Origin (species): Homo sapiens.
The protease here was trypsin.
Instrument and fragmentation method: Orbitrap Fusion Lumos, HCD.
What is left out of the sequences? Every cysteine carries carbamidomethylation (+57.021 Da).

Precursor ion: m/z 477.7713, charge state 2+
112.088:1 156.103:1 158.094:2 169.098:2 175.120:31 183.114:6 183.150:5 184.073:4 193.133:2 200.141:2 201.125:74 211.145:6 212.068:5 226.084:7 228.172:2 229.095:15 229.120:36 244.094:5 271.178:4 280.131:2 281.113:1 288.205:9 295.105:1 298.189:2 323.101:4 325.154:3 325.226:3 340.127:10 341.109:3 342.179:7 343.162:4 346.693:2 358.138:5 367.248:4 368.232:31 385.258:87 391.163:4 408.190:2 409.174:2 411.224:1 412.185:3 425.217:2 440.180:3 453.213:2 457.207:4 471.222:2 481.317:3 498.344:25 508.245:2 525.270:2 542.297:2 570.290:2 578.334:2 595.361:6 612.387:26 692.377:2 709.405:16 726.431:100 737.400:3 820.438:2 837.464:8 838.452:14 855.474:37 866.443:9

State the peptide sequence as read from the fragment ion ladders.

With a charge of 2+, the precursor at m/z 477.7713 amounts to 953.528 Da as a neutral molecule.

y ladder from the C-terminus, baseline water + proton = 19.018:
y1 175.120: +156.102 = R
y2 288.205: +113.085 = L/I
y3 385.258: +97.053 = P
y4 498.344: +113.086 = L/I
y5 612.387: +114.043 = N
y6 726.431: +114.044 = N
y7 855.474: +129.043 = E
From the end of the y ladder to the whole peptide (MH+): 99.06 = V

b ladder as read from the N-terminus, with a proton (1.007) as the base:
b2 229.120: +228.113 = possibly D + L/I, or E + V, or M + P (order not shown)
b3 343.162: +114.042 = N
b4 457.207: +114.045 = N
b5 570.290: +113.083 = L/I
From the last b ion to the whole peptide (MH+ - H2O): 366.23 = an unassigned stretch

The matched peptide reads VENNLPLR and has a calculated mass of 953.529 Da. The ladders do not distinguish L from I.

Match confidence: very strong, 99%
Annotation: 112.088 imm. R-NH3 | 158.094 y1-NH3 | 175.120 y1 | 183.150 int. LP-CO | 201.125 a2 | 211.145 int. LP | 226.084 int. EN-H2O | 229.095 int. NN | 229.120 b2 | 244.094 int. EN | 271.178 y2-NH3 | 288.205 y2 | 325.154 b3-H2O | 340.127 int. ENN-H2O | 342.179 int. NNL | 343.162 b3 | 358.138 int. ENN | 367.248 y3-H2O | 368.232 y3-NH3 | 385.258 y3 | 440.180 b4-NH3 | 457.207 b4 | 471.222 int. ENNL | 481.317 y4-NH3 | 498.344 y4 | 542.297 a5 | 570.290 b5 | 595.361 y5-NH3 | 612.387 y5 | 709.405 y6-NH3 | 726.431 y6 | 837.464 y7-H2O | 838.452 y7-NH3 | 855.474 y7